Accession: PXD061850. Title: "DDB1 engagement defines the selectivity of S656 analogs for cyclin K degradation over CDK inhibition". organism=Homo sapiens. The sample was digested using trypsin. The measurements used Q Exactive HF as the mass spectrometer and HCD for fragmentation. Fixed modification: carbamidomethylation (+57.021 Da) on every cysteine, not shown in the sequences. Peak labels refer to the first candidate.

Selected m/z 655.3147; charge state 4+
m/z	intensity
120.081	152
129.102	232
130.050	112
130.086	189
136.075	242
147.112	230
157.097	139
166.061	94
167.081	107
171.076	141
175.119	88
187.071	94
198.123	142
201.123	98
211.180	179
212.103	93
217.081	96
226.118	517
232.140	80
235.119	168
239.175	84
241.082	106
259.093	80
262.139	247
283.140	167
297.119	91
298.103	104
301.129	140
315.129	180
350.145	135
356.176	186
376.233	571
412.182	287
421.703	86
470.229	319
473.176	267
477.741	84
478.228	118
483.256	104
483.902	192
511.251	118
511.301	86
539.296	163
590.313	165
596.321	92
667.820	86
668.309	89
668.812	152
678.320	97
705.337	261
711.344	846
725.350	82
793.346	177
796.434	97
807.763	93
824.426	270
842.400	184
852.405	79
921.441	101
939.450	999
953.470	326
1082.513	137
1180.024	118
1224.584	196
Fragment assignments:
y1	147.112
y2	262.139
y5	590.313
y6	705.337
y7	842.400
y7^2	421.703
y8	939.450
y8^2	470.229
y11	1224.584
y13^2	725.350
y13^3	483.902
b2	239.175
b3	376.233
b4	539.296
b5	596.321
b6	711.344
b6^2	356.176
b7	824.426
b8	953.470
b9	1082.513
y1-H2O	129.102
y1-NH3	130.086
y8-H2O	921.441
y9-NH3^2	511.251
y12-H2O^2	667.820
y12-NH3^2	668.309
a2	211.180
a4	511.301
a7	796.434
int(GE)	187.071
int(PQ-CO)	198.123
int(SL)	201.123
int(ES)	217.081
int(PQ)	226.118
int(PH)	235.119
int(EE-H2O)	241.082
int(EE)	259.093
int(PQG)	283.140
int(QGE-H2O)	297.119
int(HY)	301.129
int(QGE)	315.129
int(PHD)	350.145
int(PQGE)	412.182
int(HYGD)	473.176
int(PHDSLQ)	678.320
imm. Y	136.075
Top candidate: [Delta:H(2)C(2)]-VLHYGDLEESPQGEVPHDSLQDK
Confidence: 85%
Cleavages seen: 16 of 22
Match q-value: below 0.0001
Observed mass: 2617.230 Da